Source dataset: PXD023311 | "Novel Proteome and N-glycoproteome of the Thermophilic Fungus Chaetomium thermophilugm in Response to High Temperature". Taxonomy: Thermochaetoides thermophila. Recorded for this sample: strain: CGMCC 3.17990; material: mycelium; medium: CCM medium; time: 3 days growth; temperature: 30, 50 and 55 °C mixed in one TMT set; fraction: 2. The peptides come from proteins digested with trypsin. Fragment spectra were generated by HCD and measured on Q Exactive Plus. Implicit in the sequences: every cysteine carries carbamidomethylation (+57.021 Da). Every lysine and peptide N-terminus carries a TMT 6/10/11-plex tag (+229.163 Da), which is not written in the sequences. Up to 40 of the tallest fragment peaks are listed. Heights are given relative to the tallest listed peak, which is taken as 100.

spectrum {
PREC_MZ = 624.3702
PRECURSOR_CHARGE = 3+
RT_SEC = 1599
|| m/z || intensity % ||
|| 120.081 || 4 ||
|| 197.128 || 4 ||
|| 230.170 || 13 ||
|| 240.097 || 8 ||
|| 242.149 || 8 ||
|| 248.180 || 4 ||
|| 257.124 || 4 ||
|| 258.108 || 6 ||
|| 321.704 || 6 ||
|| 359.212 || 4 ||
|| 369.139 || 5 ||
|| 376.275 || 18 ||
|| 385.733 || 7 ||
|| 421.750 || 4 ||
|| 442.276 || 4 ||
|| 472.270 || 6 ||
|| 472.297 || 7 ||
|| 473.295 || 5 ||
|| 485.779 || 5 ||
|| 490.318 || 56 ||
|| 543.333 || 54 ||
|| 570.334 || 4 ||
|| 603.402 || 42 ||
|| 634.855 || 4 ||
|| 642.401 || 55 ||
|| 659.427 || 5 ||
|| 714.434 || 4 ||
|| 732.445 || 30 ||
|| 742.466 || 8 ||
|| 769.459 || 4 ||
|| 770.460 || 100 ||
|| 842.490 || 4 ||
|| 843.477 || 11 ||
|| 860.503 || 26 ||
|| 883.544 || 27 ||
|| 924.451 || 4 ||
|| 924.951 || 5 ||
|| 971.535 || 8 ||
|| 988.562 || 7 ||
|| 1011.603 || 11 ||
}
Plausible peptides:
  ELAVQIQQEINK, 0.99
Molecular formula: C77[13C]8H145N19[15N]2O25
Calculated mass: 1870.0930 Da
Mass error: -2.2 ppm
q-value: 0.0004
Source protein: ATP-dependent RNA helicase DBP2 (DBP2, G0SFM2)
Position in protein: 213-224
Organism: Chaetomium thermophilum
Measured neutral mass: 1870.089 Da
Order not shown by the fragments: none
Ions assigned:
- y1, 376.275
- y2, 490.318
- y3, 603.402
- y4, 732.445
- y5, 860.503
- y6, 988.562
- b1, 359.212
- b2, 472.297
- b3, 543.333
- b4, 642.401
- b5, 770.460
- b6, 883.544
- b7, 1011.603
- y2-NH3, 473.295
- y4-H2O, 714.434
- y5-H2O, 842.490
- y5-NH3, 843.477
- y5-H2O(2+), 421.750
- y6-NH3, 971.535
- y6-H2O(2+), 485.779
- a5, 742.466
- QE-H2O internal, 240.097
- QI internal, 242.149
- QQ internal, 257.124
- QE internal, 258.108
- tag ion, 230.170